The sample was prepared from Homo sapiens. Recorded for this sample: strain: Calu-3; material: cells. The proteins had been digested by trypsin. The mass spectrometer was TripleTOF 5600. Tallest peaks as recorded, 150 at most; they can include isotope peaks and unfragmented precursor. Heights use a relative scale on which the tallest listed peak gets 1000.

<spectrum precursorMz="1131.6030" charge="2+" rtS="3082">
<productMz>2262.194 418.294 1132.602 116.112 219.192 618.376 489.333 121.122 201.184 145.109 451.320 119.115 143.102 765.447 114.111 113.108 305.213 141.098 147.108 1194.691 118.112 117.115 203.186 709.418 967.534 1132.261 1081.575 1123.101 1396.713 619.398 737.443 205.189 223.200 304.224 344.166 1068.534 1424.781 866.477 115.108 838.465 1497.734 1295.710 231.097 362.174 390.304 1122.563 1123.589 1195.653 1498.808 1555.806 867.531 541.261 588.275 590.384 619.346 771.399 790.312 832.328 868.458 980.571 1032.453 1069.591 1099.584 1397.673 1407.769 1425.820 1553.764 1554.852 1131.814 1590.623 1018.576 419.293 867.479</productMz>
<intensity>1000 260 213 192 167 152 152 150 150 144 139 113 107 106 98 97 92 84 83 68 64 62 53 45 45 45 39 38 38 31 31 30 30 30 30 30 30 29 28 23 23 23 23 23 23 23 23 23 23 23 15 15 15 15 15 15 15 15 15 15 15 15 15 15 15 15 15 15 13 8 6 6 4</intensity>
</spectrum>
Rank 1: [iTRAQ8plex]-IAEFTTNLTEEEEK[iTRAQ8plex]
Reliability: 0.99
Modified residues: an iTRAQ 8-plex tag on the N-terminus and an iTRAQ 8-plex tag on K14; Elemental formula: C85[13C]14H160N22[15N]2O35; Mass error: +1.2 ppm; Explained intensity: 63%; Bonds covered: 11 of 13; From protein: Myosin-9 (MYH9, P35579); Residues: 1001-1014
Explained peaks: 451.32 is y1, 1068.53 is y6, 1396.71 is y9, 1497.73 is y10, 418.29 is b1, 489.33 is b2, 618.38 is b3, 765.45 is b4, 866.48 is b5, 967.53 is b6, 1081.58 is b7, 1295.71 is b9, 1424.78 is b10, 390.30 is a1, 590.38 is a3, 1123.10 is prec-NH3++, 2262.19 is prec, 305.21 is whole tag, 113.11 is tag reporter, 114.11 is tag reporter, 115.11 is tag reporter, 116.11 is tag reporter, 117.12 is tag reporter, 118.11 is tag reporter, 119.12 is tag reporter, 121.12 is tag reporter, 419.29 is b1 isotope, 867.48 is b5 isotope